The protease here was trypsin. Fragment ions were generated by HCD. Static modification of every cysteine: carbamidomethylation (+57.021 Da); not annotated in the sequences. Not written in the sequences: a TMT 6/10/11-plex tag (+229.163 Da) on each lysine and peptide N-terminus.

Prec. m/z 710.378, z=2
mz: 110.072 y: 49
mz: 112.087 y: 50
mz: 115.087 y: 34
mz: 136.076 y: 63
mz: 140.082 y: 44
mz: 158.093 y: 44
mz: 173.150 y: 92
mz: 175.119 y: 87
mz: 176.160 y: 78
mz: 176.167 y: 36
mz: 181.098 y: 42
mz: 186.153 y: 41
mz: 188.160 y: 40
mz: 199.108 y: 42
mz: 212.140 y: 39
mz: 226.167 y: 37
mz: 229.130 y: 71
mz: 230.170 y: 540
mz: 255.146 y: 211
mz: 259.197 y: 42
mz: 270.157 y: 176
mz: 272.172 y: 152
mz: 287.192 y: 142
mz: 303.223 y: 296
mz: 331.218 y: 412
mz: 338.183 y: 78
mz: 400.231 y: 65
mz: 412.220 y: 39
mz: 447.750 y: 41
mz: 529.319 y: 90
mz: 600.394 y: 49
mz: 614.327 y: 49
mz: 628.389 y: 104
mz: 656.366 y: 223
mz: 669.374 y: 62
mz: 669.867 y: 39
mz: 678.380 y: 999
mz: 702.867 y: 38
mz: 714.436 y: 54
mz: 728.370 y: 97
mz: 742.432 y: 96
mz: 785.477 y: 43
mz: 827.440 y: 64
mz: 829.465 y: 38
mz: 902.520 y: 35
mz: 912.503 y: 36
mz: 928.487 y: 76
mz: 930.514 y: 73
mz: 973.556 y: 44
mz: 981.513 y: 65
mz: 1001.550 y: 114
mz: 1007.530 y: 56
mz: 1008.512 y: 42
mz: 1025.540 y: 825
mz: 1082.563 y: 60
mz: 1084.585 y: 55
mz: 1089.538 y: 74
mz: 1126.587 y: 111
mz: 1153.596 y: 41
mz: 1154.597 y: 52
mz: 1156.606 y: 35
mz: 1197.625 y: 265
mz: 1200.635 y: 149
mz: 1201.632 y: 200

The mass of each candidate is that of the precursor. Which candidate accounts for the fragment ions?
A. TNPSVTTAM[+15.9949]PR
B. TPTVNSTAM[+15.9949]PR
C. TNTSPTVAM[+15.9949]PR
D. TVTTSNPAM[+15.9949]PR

B fits best. Matched b and y ions by option: 7 for A, 10 for B, 6 for C and 6 for D.

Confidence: confident
Fragment ions:
R-NH3 immonium 112.087
y1-NH3 158.093
y1 175.119
tag ion 230.170
y2-NH3 255.146
y2 272.172
a1 303.223
b1 331.218
int PTVN 412.220
b3 529.319
a4 600.394
y6-CH4SO 614.327
b4 628.389
p-CH4SO++ 678.380
a5 714.436
y7-CH4SO 728.370
b5 742.432
y8-CH4SO 827.440
b6 829.465
a7 902.520
b7-H2O 912.503
y9-CH4SO 928.487
b7 930.514
a8 973.556
b8 1001.550
y10-CH4SO 1025.540
b9-CH4SO 1084.585
y10 1089.538